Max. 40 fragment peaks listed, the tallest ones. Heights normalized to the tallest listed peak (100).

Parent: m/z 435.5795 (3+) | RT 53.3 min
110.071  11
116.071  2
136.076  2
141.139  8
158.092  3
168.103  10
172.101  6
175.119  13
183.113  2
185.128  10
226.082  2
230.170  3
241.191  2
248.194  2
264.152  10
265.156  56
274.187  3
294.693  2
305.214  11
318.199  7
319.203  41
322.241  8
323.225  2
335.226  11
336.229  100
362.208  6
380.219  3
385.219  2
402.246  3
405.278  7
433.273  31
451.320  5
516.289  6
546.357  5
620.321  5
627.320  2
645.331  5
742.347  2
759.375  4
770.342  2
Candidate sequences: {"[TMTpro]-QLNENQVR": "confident"}
Formula: C48[13C]7H94N16[15N]2O18
Error: -0.2 ppm
Matched intensity: 24%
Backbone bonds with an ion: 7 of 7
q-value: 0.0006
Protein's organism: Homo sapiens
Neutral mass: 1303.717 Da
Interpreted peaks: b1 at 433.27, y1 at 175.12, whole tag at 305.21, a1 at 405.28, y4 at 516.29, y5 at 645.33, b2 at 546.36, y6 at 759.38, y2 at 274.19, y3 at 402.25, y1-NH3 at 158.09, y5-H2O at 627.32, y3-NH3 at 385.22, y6-NH3 at 742.35

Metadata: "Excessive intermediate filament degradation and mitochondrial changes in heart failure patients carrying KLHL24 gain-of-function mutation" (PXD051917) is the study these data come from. The sample analysed here came from Homo sapiens. Proteins were cut into peptides with trypsin. The measurements used Orbitrap Exploris 480 as the mass spectrometer and HCD for fragmentation.